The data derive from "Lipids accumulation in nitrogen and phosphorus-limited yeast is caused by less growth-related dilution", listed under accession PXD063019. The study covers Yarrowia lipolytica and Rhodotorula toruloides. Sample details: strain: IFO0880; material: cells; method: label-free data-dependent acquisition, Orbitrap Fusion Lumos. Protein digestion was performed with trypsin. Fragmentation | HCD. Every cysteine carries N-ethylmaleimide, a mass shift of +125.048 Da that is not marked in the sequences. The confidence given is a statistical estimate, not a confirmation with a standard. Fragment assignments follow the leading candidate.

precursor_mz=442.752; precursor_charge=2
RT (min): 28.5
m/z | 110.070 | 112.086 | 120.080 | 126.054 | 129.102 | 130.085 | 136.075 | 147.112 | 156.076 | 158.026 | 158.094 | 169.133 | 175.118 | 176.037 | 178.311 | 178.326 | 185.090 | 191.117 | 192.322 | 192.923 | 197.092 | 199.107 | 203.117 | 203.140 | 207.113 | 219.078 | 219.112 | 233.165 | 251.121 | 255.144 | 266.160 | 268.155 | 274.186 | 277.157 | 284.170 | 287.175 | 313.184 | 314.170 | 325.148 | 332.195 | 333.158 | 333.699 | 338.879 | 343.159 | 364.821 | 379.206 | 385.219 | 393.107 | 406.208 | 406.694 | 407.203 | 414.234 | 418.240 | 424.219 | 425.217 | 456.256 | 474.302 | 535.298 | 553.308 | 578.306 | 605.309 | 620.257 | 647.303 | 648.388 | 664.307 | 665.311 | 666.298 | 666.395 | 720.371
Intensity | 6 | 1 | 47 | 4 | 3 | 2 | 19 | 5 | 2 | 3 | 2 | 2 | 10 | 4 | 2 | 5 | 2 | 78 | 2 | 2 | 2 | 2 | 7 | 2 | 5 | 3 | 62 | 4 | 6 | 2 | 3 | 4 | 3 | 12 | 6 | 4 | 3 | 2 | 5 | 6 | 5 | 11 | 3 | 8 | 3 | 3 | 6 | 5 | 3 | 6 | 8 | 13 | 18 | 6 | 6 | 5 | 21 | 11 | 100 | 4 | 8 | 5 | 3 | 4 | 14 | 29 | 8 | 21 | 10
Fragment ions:
- 175.12: y1 +R
- 456.26: y4 +SPP
- 553.31: y5 +P
- 277.16: y5^2
- 666.40: y6 +L
- 333.70: y6^2
- 219.11: b2 +AF
- 332.20: b3 +L
- 158.09: y1-NH3
- 255.14: y2-NH3
- 535.30: y5-H2O
- 268.16: y5-H2O^2
- 648.39: y6-H2O
- 191.12: a2
- 185.09: internal-PS
- 112.09: immonium R-NH3
- 120.08: immonium F
Plausible peptides:
1. AFLPSPPR, moderate
Precursor neutral mass: 883.489 Da